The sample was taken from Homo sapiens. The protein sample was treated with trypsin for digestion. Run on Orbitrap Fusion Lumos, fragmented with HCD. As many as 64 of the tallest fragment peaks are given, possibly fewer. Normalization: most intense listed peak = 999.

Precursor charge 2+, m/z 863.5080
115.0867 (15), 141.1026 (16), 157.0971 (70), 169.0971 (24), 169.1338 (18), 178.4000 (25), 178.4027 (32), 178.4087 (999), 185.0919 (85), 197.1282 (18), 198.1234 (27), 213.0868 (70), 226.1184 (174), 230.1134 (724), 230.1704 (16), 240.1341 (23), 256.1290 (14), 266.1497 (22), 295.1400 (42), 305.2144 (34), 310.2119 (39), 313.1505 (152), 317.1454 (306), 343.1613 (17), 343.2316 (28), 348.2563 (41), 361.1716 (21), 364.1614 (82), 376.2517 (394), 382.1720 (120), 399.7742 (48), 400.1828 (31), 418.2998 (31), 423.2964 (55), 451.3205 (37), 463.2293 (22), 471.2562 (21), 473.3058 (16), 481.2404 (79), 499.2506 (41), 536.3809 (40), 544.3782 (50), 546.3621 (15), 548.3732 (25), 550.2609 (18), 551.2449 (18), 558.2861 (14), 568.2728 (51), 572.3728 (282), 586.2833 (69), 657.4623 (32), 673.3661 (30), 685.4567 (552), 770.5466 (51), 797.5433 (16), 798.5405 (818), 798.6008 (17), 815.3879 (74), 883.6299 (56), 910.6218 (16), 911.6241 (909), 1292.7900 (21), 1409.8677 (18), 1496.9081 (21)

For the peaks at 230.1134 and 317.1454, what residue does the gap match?
The step is 87.0320; serine (S) has residue mass 87.0320 and matches it.

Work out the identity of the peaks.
{"230.1134": "y_2 +PN", "317.1454": "y_3 +S", "815.3879": "y_8", "376.2517": "b_1 +(tmtpro)-A", "473.3058": "b_2 +P", "572.3728": "b_3 +V", "685.4567": "b_4 +I", "798.5405": "b_5 +I", "911.6241": "b_6 +I", "1409.8677": "b_11", "1496.9081": "b_12 +S", "213.0868": "y_2-NH3", "1292.7900": "b_10-H2O", "348.2563": "a_1", "544.3782": "a_3", "657.4623": "a_4", "770.5466": "a_5", "883.6299": "a_6", "157.0971": "SP-CO internal", "169.1338": "PV-CO internal", "185.0919": "SP internal", "197.1282": "PV internal", "198.1234": "PQ-CO internal", "226.1184": "PQ internal", "295.1400": "PQS-H2O internal", "310.2119": "PVI internal", "313.1505": "PQS internal", "361.1716": "SSVS internal", "400.1828": "PQSS internal", "423.2964": "PVII internal", "499.2506": "PQSSV internal", "536.3809": "PVIII internal", "586.2833": "PQSSVS internal", "305.2144": "intact tag"}

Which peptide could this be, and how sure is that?
(tmtpro)-APVIIIPQSSVSPN
P(correct): 99%
Next best: none

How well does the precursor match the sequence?
With a calculated m/z of 863.5071, the error comes to +1.0 ppm.